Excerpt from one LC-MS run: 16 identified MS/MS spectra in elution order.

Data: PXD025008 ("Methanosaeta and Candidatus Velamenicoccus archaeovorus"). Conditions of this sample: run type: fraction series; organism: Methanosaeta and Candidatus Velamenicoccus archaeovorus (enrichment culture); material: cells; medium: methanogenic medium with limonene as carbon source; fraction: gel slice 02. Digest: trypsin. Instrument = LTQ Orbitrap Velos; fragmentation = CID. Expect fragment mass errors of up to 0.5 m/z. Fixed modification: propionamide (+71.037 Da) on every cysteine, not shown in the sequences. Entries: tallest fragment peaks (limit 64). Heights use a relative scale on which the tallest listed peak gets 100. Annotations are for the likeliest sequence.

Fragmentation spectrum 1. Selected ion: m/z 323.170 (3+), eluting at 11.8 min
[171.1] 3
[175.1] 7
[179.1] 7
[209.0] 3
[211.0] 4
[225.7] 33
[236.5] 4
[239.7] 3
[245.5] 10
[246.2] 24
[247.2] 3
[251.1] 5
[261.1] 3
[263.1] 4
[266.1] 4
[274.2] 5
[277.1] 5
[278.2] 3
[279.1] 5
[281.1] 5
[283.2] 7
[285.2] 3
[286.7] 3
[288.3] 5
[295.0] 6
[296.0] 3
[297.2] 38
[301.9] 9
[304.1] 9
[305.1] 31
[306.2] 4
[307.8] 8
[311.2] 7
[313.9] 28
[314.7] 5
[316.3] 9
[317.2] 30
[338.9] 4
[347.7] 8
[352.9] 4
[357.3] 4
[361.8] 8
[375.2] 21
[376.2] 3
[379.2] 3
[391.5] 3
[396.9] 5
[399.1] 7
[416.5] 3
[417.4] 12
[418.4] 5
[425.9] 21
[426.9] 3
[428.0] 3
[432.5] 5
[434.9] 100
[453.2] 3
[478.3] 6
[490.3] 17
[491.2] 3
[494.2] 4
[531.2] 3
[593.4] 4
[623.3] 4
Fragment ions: b2 (171.1); y1 (175.1); y4++ (245.5); y2 (246.2); b6++ (297.2); prec-H2O+++ (317.2); b7++ (361.8); y3 (375.2); y3 13C (376.2); y8-H2O++ (425.9); y8++ (434.9); b5 (478.3); y4 (490.3); y4 13C (491.2); b6 (593.4)
Rank 1: VAHGLDEAR (99%)
Molecular formula: C40H66N14O14
Explained intensity: 49%

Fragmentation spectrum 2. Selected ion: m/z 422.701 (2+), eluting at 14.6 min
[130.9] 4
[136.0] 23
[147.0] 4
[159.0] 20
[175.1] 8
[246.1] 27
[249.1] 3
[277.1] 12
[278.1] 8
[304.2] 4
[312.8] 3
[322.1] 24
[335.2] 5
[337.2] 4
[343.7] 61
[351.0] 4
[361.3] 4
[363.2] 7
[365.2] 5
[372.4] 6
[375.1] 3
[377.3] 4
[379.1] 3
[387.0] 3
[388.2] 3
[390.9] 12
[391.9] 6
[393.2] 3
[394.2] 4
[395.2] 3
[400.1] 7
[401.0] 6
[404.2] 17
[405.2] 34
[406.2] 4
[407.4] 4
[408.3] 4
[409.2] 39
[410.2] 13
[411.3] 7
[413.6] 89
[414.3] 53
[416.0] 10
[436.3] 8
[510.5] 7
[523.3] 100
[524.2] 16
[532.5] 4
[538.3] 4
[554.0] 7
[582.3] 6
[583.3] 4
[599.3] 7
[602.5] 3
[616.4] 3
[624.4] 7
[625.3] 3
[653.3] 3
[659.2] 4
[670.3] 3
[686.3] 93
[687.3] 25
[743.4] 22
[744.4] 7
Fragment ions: Y immonium (136.0); b2 (159.0); y1 (175.1); y2 (246.1); b3-H2O (304.2); b3 (322.1); y5++ (343.7); y3 (409.2); y3 13C (410.2); prec-H2O++ (413.6); b4 (436.3); y4 (523.3); y4 13C (524.2); b5-NH3 (582.3); b5 (599.3); b6-NH3 (653.3); b6 (670.3); y5 (686.3); y5 13C (687.3); y6 (743.4); y6 13C (744.4)
Rank 1: TGYNYAR (99%)
Molecular formula: C37H53N11O12
Explained intensity: 66%

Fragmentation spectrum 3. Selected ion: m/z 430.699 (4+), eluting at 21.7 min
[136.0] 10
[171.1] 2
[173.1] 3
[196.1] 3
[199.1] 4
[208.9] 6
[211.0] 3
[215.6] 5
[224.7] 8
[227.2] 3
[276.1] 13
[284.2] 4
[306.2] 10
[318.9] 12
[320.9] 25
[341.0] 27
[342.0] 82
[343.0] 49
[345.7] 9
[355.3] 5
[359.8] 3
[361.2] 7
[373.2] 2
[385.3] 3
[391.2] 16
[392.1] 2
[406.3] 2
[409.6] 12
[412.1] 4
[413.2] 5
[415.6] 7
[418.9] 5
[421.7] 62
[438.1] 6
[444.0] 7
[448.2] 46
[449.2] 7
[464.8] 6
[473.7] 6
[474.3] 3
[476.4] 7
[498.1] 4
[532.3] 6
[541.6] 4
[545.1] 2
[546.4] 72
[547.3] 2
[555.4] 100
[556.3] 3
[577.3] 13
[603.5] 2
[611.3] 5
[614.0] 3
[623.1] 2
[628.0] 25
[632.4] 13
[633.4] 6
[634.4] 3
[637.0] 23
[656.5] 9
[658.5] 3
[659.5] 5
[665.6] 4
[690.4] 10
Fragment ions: Y immonium (136.0); y2 (276.1); y5++ (306.2); y3 (391.2); y3 13C (392.1); y4 (448.2); y4 13C (449.2); b10-H2O++ (546.4); b10++ (555.4); y5 (611.3); b11-H2O++ (628.0); b11++ (637.0); b12-H2O++ (656.5)
Rank 1: EVSGHHVEAYYGDTR (99%)
Molecular formula: C74H106N22O26
Explained intensity: 41%

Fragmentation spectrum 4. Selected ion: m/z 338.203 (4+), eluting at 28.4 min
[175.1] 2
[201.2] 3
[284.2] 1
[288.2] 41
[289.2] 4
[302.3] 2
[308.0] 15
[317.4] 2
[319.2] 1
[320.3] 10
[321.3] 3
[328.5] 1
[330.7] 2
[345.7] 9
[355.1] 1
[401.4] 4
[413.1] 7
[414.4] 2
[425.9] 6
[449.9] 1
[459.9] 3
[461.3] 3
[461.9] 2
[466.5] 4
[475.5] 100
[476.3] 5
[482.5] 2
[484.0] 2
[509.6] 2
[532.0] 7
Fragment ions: y3++ (201.2); y2 (288.2); y3 (401.4); b7++ (425.9); b8++ (475.5); b9++ (532.0)
Rank 1: INDKHIEVIIR (98%)
Molecular formula: C60H104N18O17
Explained intensity: 65%

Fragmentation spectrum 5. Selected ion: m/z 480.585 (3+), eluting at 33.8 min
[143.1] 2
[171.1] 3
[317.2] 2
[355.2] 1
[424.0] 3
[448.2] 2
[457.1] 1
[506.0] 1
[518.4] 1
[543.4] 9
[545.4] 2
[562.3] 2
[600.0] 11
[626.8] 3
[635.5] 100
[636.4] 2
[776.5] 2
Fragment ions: b2 (171.1); y3 (317.2); y10++ (543.4); y11++ (600.0); y12++ (635.5)
Rank 1: AVALSHMGQDLAAR (90%)
Molecular formula: C60H102N20O19S
Explained intensity: 85%

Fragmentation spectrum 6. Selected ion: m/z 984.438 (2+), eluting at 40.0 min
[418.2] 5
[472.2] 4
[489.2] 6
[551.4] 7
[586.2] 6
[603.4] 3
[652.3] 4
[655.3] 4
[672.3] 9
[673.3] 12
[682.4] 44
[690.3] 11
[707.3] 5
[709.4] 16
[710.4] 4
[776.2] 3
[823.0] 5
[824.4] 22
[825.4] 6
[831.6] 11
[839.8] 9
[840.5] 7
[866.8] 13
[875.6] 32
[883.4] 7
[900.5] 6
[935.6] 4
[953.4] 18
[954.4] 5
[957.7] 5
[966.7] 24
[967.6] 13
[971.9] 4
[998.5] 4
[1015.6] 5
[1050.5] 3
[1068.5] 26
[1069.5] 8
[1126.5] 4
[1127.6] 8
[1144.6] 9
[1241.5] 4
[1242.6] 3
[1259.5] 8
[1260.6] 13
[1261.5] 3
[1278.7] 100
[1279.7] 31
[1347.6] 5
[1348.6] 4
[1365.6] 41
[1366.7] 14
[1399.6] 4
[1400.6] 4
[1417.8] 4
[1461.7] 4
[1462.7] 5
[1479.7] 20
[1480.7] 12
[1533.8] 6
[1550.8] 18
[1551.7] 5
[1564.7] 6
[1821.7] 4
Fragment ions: b4 (418.2); b5-NH3 (472.2); b5 (489.2); y4 (551.4); b6-NH3 (586.2); b6 (603.4); y5 (652.3); b7-H2O (672.3); b7-NH3 (673.3); b7 (690.3); y6 (709.4); y6 13C (710.4); y7 (824.4); y7 13C (825.4); y15++ (839.8); y16++ (875.6); b9-NH3 (883.4); b9 (900.5); y8 (953.4); y8 13C (954.4); b10-NH3 (998.5); b10 (1015.6); y9-H2O (1050.5); y9 (1068.5); y9 13C (1069.5); b11-H2O (1126.5); b11-NH3 (1127.6); b11 (1144.6); b12-H2O (1241.5); b12 (1259.5); y11-H2O (1260.6); y11 (1278.7); y11 13C (1279.7); y12-H2O (1347.6); y12 (1365.6); y12 13C (1366.7); b14-H2O (1399.6); b14-NH3 (1400.6); b14 (1417.8); y13-H2O (1461.7); y13-NH3 (1462.7); y13 (1479.7); y13 13C (1480.7); y14 (1550.8); y14 13C (1551.7); b15 (1564.7); b17 (1821.7)
Rank 1: SMAQANSPLDEDGTFQEK (99%)
Molecular formula: C81H126N22O33S
Explained intensity: 78%

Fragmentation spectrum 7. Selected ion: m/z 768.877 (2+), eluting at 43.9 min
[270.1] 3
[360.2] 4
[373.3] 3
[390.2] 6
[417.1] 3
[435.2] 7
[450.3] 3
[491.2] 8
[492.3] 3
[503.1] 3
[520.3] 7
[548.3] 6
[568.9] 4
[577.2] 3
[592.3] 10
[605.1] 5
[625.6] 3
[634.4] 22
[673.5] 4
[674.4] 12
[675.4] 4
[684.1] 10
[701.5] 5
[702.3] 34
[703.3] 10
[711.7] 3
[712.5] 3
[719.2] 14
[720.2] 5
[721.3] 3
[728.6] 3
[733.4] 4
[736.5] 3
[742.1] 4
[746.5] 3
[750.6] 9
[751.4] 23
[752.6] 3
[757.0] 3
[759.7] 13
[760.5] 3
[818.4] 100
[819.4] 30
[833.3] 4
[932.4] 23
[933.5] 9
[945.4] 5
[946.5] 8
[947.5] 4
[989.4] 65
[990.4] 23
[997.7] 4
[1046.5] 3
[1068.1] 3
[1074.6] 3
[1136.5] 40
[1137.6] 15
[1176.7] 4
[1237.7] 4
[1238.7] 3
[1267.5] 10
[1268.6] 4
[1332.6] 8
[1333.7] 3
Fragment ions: b3 (270.1); y4 (390.2); y5 (491.2); y5 13C (492.3); a5 (520.3); b5 (548.3); y11++ (568.9); y6 (592.3); y12++ (634.4); y13++ (684.1); b7-H2O (701.5); b7-NH3 (702.3); y14++ (712.5); b7 (719.2); b7 13C (720.2); prec-H2O++ (759.7); y8 (818.4); y8 13C (819.4); y9 (932.4); y9 13C (933.5); b9 (945.4); y10 (989.4); y10 13C (990.4); b10 (1046.5); y11 (1136.5); y11 13C (1137.6); y12 (1267.5); y12 13C (1268.6)
Rank 1: IGVMFGNPETTTGGR (99%)
Molecular formula: C65H105N19O22S
Explained intensity: 73%

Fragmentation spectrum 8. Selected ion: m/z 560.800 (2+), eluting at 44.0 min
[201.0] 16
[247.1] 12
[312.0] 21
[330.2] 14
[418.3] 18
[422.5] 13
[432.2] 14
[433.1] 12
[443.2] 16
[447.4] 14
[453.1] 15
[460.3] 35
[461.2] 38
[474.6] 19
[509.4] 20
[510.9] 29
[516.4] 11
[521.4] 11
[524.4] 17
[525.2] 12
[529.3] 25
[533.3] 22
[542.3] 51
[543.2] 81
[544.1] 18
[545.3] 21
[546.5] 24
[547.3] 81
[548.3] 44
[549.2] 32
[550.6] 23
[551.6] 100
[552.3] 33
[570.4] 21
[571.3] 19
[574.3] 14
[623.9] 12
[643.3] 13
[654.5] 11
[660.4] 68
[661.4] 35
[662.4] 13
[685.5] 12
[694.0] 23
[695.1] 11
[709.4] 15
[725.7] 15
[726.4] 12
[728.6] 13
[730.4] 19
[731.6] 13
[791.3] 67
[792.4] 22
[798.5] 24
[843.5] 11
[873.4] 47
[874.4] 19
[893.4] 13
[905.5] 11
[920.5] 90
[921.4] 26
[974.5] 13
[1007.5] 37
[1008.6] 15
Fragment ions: b2 (201.0); b3 (330.2); b4-H2O (443.2); y4 (460.3); b4 (461.2); y5-H2O (529.3); y5 (547.3); prec-H2O++ (551.6); b5 (574.3); b6-H2O (643.3); y6 (660.4); y7 (791.3); y7 13C (792.4); b8-H2O (843.5); y8 (920.5); y8 13C (921.4); b9 (974.5); y9 (1007.5); y9 13C (1008.6)
Rank 1: ISEMISEALK (99%)
Molecular formula: C48H85N11O17S
Explained intensity: 43%

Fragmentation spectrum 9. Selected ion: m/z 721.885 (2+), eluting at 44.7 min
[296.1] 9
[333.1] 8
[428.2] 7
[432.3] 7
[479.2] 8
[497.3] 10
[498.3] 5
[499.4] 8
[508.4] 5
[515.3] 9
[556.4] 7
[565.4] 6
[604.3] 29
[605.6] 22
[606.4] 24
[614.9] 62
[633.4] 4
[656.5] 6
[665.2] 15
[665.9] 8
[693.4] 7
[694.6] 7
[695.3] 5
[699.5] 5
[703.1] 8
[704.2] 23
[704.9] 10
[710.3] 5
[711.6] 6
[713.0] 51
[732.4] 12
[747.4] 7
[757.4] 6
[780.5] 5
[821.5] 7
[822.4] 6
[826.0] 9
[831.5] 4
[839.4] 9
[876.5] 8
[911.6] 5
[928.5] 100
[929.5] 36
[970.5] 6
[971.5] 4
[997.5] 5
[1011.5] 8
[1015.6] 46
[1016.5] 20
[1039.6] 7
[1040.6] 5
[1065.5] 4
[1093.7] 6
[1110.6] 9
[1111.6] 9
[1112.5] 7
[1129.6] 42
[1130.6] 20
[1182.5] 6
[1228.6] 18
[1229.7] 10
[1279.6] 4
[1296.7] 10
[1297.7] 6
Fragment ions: b3-H2O (296.1); y2 (333.1); b4 (428.2); y3 (432.3); b5-H2O (497.3); y9-H2O++ (499.4); y9++ (508.4); b5 (515.3); y10++ (565.4); y5 (604.3); y11++ (614.9); y12++ (665.2); b7-H2O (693.4); prec-H2O++ (713.0); y6 (732.4); b8-H2O (821.5); y7 (831.5); b8 (839.4); y8-NH3 (911.6); y8 (928.5); y8 13C (929.5); y9-H2O (997.5); b10 (1011.5); y9 (1015.6); y9 13C (1016.5); b11-NH3 (1093.7); b11 (1110.6); y10-H2O (1111.6); y10 (1129.6); y10 13C (1130.6); y11 (1228.6); y11 13C (1229.7); b12-NH3 (1279.6); b12 (1296.7); b12 13C (1297.7)
Rank 1: ITVNSPVQGDVWK (99%)
Molecular formula: C65H103N17O20
Explained intensity: 72%

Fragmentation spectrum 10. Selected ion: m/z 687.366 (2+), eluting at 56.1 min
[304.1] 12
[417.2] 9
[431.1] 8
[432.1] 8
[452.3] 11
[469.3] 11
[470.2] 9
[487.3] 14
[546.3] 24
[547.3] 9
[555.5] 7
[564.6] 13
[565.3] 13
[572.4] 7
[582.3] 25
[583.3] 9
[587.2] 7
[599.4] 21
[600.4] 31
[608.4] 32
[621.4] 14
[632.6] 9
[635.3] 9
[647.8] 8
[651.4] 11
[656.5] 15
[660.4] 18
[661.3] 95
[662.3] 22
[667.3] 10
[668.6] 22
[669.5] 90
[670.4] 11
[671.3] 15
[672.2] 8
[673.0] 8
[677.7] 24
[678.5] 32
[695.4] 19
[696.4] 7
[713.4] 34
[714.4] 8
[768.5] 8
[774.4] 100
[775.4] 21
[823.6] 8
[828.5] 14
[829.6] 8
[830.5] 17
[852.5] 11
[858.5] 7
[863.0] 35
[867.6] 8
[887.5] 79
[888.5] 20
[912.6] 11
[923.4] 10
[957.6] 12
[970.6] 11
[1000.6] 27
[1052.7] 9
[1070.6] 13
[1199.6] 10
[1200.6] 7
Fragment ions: y2 (304.1); y3 (417.2); b5-H2O (469.3); b5 (487.3); y4 (546.3); y4 13C (547.3); a6 (572.4); b6-H2O (582.3); b6 (600.4); y10++ (608.4); y5 (661.3); y5 13C (662.3); prec-H2O++ (678.5); b7-H2O (695.4); b7 (713.4); b7 13C (714.4); y6 (774.4); y6 13C (775.4); b8 (828.5); b8 13C (829.6); y7 (887.5); y7 13C (888.5); b9 (957.6); y8 (1000.6); b10-H2O (1052.7); b10 (1070.6); b11 (1199.6); b11 13C (1200.6)
Rank 1: GTSQLLLDELER (99%)
Molecular formula: C58H100N16O22
Explained intensity: 58%

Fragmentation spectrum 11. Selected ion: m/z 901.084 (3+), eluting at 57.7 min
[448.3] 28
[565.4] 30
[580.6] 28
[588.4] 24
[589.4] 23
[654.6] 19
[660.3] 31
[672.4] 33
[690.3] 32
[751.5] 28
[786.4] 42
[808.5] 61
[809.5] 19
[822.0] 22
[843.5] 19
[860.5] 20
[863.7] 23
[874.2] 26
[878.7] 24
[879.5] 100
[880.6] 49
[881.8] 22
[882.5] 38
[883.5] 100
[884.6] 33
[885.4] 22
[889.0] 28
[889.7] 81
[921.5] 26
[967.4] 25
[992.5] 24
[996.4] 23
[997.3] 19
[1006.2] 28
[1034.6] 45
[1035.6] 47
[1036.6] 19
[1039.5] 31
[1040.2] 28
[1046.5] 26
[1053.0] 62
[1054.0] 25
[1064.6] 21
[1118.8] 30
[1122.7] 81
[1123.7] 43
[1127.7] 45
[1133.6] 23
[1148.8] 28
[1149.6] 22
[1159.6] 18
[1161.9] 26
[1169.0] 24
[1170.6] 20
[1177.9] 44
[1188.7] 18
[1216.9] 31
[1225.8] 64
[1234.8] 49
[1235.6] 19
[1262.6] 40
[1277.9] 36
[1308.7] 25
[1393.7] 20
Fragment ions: y4 (448.3); b6-H2O (672.4); b6 (690.3); y9 (1034.6); b10-H2O (1046.5); b10 (1064.6); b20++ (1127.7); y10 (1148.8); b11-H2O (1159.6); y21++ (1170.6); b21++ or b11 (1177.9); b22-H2O++ (1225.8); b22++ (1234.8); y11 (1262.6); y23++ or b23++ (1277.9); b12 (1308.7); y12 (1393.7)
Rank 1: M(ox)TIQTVTADSIMMNNEDNDITLSK (90%)
Molecular formula: C109H185N29O44S3
Explained intensity: 27%

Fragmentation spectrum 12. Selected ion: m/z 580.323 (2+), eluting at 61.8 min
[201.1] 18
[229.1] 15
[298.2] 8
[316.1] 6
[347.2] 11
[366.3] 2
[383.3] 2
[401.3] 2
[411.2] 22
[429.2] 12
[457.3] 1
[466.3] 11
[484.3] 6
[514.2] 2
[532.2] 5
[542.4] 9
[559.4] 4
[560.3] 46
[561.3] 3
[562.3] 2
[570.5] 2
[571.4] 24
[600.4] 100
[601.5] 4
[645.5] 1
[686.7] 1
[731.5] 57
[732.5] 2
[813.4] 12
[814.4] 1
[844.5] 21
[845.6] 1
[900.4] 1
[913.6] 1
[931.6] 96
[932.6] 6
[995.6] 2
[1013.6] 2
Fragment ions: a2 (201.1); b2 (229.1); b3-H2O (298.2); b3 (316.1); y3 (347.2); y7++ (366.3); b4-H2O (411.2); b4 (429.2); y9++ (466.3); a5 (532.2); b5-H2O (542.4); b5 (560.3); b5 13C (561.3); prec-H2O++ (571.4); y6 (600.4); y6 13C (601.5); y7 (731.5); y7 13C (732.5); b8 (813.4); b8 13C (814.4); y8 (844.5); y8 13C (845.6); y9 (931.6); y9 13C (932.6); b10-H2O (995.6); b10 (1013.6)
Rank 1: DISLMPGVSIK (99%)
Molecular formula: C51H90N12O16S
Explained intensity: 95%

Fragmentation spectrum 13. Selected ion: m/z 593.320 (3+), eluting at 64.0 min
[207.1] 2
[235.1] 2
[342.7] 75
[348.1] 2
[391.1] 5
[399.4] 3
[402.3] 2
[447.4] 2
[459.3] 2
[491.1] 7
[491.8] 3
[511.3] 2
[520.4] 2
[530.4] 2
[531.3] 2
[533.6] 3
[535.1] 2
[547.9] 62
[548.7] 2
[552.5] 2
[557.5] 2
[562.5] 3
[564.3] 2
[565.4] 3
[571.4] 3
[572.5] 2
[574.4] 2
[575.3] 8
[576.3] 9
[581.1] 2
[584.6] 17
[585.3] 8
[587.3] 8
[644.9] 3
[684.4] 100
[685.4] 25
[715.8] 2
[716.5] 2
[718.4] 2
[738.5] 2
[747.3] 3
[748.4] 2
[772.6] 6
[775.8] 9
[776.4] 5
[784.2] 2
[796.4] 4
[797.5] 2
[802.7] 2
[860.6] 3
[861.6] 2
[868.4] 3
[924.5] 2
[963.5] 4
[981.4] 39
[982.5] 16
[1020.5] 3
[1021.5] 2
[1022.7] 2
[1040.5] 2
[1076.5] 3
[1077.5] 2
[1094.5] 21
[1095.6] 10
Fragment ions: b2 (235.1); y6++ (342.7); b3 (348.1); y7++ (399.4); y3 (402.3); y9++ (520.4); y4 (530.4); b9++ (547.9); b5 (576.3); y6 (684.4); y6 13C (685.4); y12++ (715.8); b13++ (738.5); y13++ (772.6); b7 (868.4); b8-H2O (963.5); b8 (981.4); b8 13C (982.5); b9-H2O (1076.5); b9-H2O 13C (1077.5); b9 (1094.5); b9 13C (1095.6)
Rank 1: SFIVEYELIPGQVQR (99%)
Molecular formula: C82H128N20O24
Explained intensity: 73%

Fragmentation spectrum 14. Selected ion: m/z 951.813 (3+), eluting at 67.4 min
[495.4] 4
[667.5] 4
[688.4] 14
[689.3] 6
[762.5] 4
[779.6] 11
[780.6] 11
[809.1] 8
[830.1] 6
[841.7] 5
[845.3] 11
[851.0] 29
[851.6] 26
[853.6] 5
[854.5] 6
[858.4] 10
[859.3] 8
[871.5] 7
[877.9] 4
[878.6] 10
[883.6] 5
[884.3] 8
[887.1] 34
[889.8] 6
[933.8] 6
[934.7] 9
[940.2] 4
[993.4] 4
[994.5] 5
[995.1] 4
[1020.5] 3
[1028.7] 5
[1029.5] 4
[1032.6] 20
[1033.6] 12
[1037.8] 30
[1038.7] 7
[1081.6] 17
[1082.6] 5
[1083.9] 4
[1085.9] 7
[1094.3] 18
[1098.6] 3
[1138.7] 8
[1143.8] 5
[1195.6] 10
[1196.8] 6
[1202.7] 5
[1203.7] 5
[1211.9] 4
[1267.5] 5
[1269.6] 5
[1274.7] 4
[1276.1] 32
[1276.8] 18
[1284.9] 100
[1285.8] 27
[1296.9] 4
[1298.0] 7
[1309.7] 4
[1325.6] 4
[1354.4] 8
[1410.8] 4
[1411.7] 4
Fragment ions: b7 (667.5); y6 (688.4); y6 13C (689.3); b8-H2O (762.5); y13++ (779.6); b8 (780.6); y7 (851.6); y15++ (858.4); y16++ or b18++ (887.1); y19++ (1037.8); y9 or b11 (1081.6); y20++ (1094.3); b12 (1138.7); y21++ (1143.8); y10 or b13 (1195.6); y24-H2O++ or y24-NH3++ (1276.1); y24++ (1284.9); b14 (1296.9); y11 (1309.7); b26++ (1354.4); y12 (1410.8); y12 13C (1411.7)
Rank 1: SVVPGQVISTLGGTFTNNETYDQQGLK (99%)
Molecular formula: C124H197N33O44
Explained intensity: 53%

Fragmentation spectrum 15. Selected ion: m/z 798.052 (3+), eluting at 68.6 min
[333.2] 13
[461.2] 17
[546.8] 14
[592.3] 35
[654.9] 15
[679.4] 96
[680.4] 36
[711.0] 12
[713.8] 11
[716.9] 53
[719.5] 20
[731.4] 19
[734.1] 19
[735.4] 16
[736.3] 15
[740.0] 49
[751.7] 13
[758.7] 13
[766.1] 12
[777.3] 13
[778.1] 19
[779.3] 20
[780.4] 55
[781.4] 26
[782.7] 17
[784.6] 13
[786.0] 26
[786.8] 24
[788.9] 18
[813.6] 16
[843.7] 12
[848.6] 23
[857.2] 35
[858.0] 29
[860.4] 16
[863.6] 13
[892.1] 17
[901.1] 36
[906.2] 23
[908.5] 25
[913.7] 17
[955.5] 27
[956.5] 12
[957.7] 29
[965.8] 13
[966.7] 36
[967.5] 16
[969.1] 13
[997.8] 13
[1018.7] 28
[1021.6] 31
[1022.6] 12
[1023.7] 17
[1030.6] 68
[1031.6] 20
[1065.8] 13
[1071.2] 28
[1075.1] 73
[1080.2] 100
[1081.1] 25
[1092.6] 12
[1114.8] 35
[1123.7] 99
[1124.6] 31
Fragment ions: y3 (333.2); y4 (461.2); b9++ (546.8); y5 (592.3); b11++ (654.9); y6 (679.4); y6 13C (680.4); b12++ (719.5); b14-H2O++ (848.6); b15-H2O++ (892.1); b15++ (901.1); b7 (908.5); y8 (955.5); y8 13C (956.5); b16++ (966.7); b8 (1021.6); b8 13C (1022.6); b17++ (1030.6); b18++ (1080.2); b9 (1092.6); b19++ (1123.7)
Rank 1: KQYEDLMLATDEYLSMQVSK (99%)
Molecular formula: C104H166N24O36S2
Explained intensity: 43%

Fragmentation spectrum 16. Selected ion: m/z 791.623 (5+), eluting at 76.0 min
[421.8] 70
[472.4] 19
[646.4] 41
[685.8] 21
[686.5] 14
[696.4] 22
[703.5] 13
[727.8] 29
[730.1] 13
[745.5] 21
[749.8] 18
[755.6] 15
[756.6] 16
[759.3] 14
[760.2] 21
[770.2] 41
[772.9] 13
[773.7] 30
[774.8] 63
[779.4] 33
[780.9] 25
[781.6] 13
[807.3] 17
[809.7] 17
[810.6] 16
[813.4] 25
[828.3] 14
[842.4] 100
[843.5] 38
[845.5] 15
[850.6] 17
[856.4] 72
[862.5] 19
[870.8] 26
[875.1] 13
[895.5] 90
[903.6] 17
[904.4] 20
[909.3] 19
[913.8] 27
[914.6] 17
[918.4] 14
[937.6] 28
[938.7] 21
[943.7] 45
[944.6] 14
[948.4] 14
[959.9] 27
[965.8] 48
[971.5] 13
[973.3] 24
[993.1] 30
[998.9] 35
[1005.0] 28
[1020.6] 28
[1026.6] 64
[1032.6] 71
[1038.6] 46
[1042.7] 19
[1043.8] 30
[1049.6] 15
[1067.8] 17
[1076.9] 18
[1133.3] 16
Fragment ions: y8++ (421.8); y9++ (472.4); y6 (646.4); b7 (696.4); y7 (745.5); b8 (809.7); y8 (842.4); y8 13C (843.5); y9 (943.7); y9 13C (944.6); y10 (1042.7); b20-H2O++ (1067.8); b20++ (1076.9); b21++ (1133.3)
Rank 1: ALTPLSILPLPLEAYHGYDSLATFVGTAVTPVDADVAR (90%)
Molecular formula: C182H285N43O55
Explained intensity: 25%